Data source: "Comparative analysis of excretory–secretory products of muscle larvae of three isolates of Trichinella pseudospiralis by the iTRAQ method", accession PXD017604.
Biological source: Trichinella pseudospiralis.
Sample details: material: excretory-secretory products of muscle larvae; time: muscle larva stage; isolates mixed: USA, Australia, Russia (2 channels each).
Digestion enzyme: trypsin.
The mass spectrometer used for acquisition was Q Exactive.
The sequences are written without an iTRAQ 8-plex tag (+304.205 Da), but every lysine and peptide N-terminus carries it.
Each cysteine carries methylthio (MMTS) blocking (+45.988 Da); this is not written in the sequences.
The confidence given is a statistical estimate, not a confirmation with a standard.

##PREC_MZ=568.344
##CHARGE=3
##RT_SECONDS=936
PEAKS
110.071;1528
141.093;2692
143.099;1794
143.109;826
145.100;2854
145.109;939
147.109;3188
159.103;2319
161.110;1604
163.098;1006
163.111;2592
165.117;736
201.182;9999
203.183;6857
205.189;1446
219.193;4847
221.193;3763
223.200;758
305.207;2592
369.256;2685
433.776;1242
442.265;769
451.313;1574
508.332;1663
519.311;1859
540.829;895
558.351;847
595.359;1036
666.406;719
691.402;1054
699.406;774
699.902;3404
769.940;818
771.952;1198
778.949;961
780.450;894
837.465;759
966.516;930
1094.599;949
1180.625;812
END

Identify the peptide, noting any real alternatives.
{"KEGNASGK": "firm"}

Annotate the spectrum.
[(305.207, "whole tag"), (369.256, "b1++"), (433.776, "b2++"), (451.313, "y1+"), (508.332, "y2+"), (519.311, "b4++"), (595.359, "y3+"), (666.406, "y4+"), (780.450, "y5+"), (837.465, "y6+"), (966.516, "y7+")]

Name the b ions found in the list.
b1, b2 and b4.

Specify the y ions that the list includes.
y1, y2, y3, y4, y5, y6 and y7.